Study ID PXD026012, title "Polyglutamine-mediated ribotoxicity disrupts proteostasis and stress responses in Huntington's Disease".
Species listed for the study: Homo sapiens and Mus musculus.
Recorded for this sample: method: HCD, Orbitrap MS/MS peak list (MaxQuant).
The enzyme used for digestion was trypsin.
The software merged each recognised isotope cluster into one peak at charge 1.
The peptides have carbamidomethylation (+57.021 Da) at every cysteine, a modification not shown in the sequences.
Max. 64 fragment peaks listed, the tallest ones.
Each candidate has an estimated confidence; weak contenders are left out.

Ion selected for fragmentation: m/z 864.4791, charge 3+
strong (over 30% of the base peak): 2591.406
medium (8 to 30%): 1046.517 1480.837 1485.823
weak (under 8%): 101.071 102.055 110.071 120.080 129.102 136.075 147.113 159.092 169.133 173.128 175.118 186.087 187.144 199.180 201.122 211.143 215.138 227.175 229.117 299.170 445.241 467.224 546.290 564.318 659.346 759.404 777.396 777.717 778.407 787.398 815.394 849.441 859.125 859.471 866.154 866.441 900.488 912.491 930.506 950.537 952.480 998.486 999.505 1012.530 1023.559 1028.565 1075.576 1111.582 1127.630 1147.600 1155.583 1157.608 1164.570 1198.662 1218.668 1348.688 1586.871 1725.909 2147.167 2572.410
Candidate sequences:
  TGTGKTFSFAIPLIEKLQGGLQER (90%)
Modifications: none | Chemical formula: C117H191N31O35 | Precursor mass error: +1.4 ppm | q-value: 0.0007
Fragment ions:
- y1 +R, 175.118
- y6, 659.346
- y7 +Q, 787.398
- y8 +L, 900.488
- y9 +K, 1028.565
- y10 +E, 1157.608
- y13 +PLI, 1480.837
- y18^2, 1023.559
- y19 +T, 2147.167
- b5, 445.241
- b6 +T, 546.290
- b10, 998.486
- b11 +I, 1111.582
- prec, 2591.406
- int(LQG), 299.170
- Imm-Q, 101.071
- Imm-E, 102.055
- Imm-F, 120.080